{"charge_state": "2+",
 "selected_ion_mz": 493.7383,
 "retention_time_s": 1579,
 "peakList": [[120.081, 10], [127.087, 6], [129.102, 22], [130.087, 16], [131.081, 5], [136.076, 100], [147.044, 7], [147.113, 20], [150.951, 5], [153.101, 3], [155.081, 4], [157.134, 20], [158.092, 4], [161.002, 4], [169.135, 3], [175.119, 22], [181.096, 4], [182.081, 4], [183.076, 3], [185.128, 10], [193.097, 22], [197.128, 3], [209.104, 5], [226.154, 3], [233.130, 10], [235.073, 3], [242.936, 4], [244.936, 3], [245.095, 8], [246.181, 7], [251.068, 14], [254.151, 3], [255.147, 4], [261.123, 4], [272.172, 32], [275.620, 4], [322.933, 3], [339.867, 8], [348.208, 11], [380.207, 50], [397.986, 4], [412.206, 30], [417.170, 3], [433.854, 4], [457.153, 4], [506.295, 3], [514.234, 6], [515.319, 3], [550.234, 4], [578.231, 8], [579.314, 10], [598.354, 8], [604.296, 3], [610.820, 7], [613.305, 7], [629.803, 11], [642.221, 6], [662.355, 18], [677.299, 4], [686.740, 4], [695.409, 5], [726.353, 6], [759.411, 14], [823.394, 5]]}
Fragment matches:
y1 147.113
y2 246.181
y5 579.314
y6 726.353
y7 823.394
y7^2 412.206
b2 261.123
b5 642.221
y1-H2O 129.102
y1-NH3 130.087
y5-CH4SO 515.319
y6-CH4SO 662.355
y7-CH4SO 759.411
y7-CH4SO^2 380.207
b5-CH4SO 578.231
b6-CH4SO 677.299
a2 233.130
Y immonium 136.076
Possible peptides: {"YPM[+15.9949]SM[+15.9949]VVK": 0.99}
Elemental formula: C43H71N9O13S2
Cleavages seen: 6 of 7
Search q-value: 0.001
Species: Echinicola pacifica
Observed mass: 985.462 Da
Order not fixed by the main ion series: S4-M5

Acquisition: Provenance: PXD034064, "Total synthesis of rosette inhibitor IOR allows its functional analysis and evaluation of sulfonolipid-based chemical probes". Peptides were produced with trypsin as the protease.